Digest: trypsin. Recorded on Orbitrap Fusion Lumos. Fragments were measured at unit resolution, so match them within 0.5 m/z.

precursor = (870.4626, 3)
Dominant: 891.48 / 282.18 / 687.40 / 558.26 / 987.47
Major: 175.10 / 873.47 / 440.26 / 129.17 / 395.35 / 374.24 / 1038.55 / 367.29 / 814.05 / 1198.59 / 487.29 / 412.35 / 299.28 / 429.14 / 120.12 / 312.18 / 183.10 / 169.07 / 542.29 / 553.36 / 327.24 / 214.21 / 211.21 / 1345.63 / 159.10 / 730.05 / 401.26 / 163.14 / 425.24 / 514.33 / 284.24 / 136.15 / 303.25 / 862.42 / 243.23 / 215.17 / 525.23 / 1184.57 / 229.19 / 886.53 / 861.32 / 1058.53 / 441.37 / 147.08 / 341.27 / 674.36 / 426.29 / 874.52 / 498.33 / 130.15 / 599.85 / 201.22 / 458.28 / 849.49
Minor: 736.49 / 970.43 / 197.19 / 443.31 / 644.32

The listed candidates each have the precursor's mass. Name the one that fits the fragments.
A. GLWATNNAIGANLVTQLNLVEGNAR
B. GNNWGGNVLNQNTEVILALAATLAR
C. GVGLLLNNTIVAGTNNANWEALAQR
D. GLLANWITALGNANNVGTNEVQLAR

C
Matching b and y ions: 2 for A, 2 for B, 14 for C and 4 for D.

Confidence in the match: 0.99
Ion assignments: 175.10 y1; 303.25 y2; 374.24 y3; 487.29 y4; 558.26 y5; 687.40 y6; 873.47 y7; 987.47 y8; 1058.53 y9; 1198.59 y22++; 214.21 b3; 327.24 b4; 440.26 b5; 553.36 b6; 498.33 b10++; 970.43 y8-NH3; 129.17 a2; 159.10 immonium W; 441.37 b5 13C; 874.52 y7 13C